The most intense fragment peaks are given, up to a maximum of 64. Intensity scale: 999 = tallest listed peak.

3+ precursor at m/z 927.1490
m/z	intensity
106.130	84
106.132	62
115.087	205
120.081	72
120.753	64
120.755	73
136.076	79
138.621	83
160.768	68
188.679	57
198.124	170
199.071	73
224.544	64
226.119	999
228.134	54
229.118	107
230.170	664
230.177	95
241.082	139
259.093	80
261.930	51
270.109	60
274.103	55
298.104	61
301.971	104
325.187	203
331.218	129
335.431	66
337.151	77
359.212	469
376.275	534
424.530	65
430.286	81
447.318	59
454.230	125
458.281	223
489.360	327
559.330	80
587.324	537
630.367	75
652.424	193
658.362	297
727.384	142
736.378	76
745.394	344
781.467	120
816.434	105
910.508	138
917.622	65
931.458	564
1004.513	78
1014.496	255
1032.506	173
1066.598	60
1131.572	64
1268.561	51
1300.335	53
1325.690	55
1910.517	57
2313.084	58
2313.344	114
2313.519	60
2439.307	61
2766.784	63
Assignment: [TMT6plex]-EVEASADTVPQVEEGVEEYLK[TMT6plex] 99%
PTMs: a TMT 6/10/11-plex tag on the N-terminus and a TMT 6/10/11-plex tag on K21; Chemical formula: C116[13C]8H197N25[15N]2O44; Theoretical neutral mass: 2778.4217 Da; Explained intensity: 77%; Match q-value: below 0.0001; Source protein: DNA repair endonuclease XPF (mei-9, Q24087); Residues: 20-40; Taxon: Drosophila melanogaster; Order not shown by the fragments: P10-E14, G15-V16
What each peak is:
* 376.275 = y1 +K[TMT6plex]
* 489.360 = y2 +L
* 652.424 = y3 +Y
* 781.467 = y4 +E
* 910.508 = y5 +E
* 1066.598 = y7 +GV
* 359.212 = b1 +[TMT6plex]-E
* 458.281 = b2 +V
* 587.324 = b3 +E
* 658.362 = b4 +A
* 745.394 = b5 +S
* 816.434 = b6 +A
* 931.458 = b7 +D
* 1032.506 = b8 +T
* 1131.572 = b9 +V
* 727.384 = b5-H2O
* 1014.496 = b8-H2O
* 331.218 = a1
* 430.286 = a2
* 559.330 = a3
* 630.367 = a4
* 1004.513 = a8
* 198.124 = int(PQ-CO)
* 226.119 = int(PQ)
* 228.134 = int(QV)
* 229.118 = int(VE)
* 241.082 = int(EE-H2O)
* 259.093 = int(EE)
* 274.103 = int(SAD)
* 325.187 = int(VPQ)
* 454.230 = int(PQVE)
* 136.076 = immonium Y
* 230.170 = intact tag

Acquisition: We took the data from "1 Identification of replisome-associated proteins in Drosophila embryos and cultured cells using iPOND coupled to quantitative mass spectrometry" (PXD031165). The sample is from Drosophila melanogaster. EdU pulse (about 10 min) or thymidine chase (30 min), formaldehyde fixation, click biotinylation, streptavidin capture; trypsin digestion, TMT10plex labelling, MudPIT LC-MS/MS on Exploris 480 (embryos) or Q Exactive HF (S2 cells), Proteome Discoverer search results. Sample details: material: whole embryos; time: 3-5 h after egg laying (post-MZT); extract: iPOND streptavidin pull-down of EdU-labelled nascent chromatin; multiplexed conditions: EdU pulse and thymidine chase replicates. Proteins were subjected to digestion with trypsin. Ion dissociation was performed by HCD.